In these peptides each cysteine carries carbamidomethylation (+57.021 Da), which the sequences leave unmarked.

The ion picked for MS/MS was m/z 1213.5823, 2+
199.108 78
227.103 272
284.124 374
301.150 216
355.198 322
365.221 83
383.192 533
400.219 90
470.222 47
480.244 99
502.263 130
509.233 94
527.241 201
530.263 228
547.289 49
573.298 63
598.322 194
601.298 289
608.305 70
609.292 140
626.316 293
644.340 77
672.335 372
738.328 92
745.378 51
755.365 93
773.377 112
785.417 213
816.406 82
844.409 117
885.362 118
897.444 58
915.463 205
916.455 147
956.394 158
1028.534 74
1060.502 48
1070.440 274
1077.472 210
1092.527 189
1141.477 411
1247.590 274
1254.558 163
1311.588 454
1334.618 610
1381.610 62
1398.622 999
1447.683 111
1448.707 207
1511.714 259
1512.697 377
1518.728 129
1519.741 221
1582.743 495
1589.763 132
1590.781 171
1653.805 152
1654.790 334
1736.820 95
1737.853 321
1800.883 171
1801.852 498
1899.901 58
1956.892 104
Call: SGVPEGVFAAISGLANAM(+15.99)EEDFAK
P(correct): 99%
Modifications: oxidation on M18 | Monoisotopic mass: 2425.1471 Da | Precursor error: +1.2 ppm | Share of listed intensity explained: 64% | Bonds covered: 17 of 23 | Observed mass: 2425.150 Da | Stretches of unproven order: S1-E5, F22-K24
Peak assignments:
int PE-CO	199.108
int PE	227.103
int PEG	284.124
y3+	365.221
int GVPE	383.192
b5+	470.222
y4+	480.244
b6-H2O+	509.233
b6+	527.241
int PEGVF	530.263
a7+	598.322
int PEGVFA	601.298
b7-H2O+	608.305
y5+	609.292
b7+	626.316
y6+	738.328
b8-H2O+	755.365
b8+	773.377
b9+	844.409
y7+	885.362
b10-H2O+	897.444
b10+	915.463
y8+	956.394
b11+	1028.534
y9+	1070.440
y10+	1141.477
y12-CH4SO+	1247.590
y11+	1254.558
y12+	1311.588
y13-CH4SO+	1334.618
y13-NH3+	1381.610
y13+	1398.622
y14+	1511.714
y15-CH4SO+	1518.728
y15-CH4SO+ M+1	1519.741
y15+	1582.743
y16+	1653.805
y18+	1899.901

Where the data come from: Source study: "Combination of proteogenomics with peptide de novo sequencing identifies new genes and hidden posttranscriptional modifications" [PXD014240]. Sampled organism(s): Sordaria macrospora. The sample: strain: R19027 (wild type); genotype: wild type; genome: PRJNA391581; material: mycelium; time: 7 days; medium: BMM liquid medium; method: trypsin digestion, pH 8. Cleavage enzyme: trypsin.